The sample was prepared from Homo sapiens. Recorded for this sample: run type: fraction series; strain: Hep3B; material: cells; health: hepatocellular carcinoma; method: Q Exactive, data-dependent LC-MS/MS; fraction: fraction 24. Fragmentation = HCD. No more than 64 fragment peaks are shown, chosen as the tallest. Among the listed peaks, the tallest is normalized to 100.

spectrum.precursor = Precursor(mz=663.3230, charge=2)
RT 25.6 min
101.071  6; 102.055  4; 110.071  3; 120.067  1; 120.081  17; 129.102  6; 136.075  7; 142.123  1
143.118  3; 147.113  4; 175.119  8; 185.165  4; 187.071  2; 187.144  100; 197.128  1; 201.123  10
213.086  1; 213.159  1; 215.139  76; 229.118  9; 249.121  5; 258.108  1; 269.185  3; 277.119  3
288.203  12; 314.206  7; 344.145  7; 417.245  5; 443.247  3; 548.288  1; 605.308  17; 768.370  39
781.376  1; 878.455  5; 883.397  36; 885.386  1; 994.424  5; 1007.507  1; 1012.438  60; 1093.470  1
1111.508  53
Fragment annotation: 102.06 imm E | 136.08 imm Y | 175.12 y1 | 185.17 internal LV-CO | 187.14 a2 | 197.13 b2-H2O | 201.12 internal VE-CO | 213.16 internal LV | 215.14 b2 | 229.12 internal VE | 288.20 y2 | 314.21 b3 | 344.15 internal VED | 417.25 y3 | 443.25 b4 | 548.29 y4 | 605.31 y5 | 768.37 y6 | 883.40 y7 | 994.42 y8-H2O | 1012.44 y8 | 1111.51 y9
Rank 1: TLVEDYGMELR, almost certain, 99%
Matched intensity: 88%
Bond coverage: 9 of 10
Protein match: 26S proteasome non-ATPase regulatory subunit 12 (PSMD12, O00232)
Position in protein: 319-329
Measured neutral mass: 1324.631 Da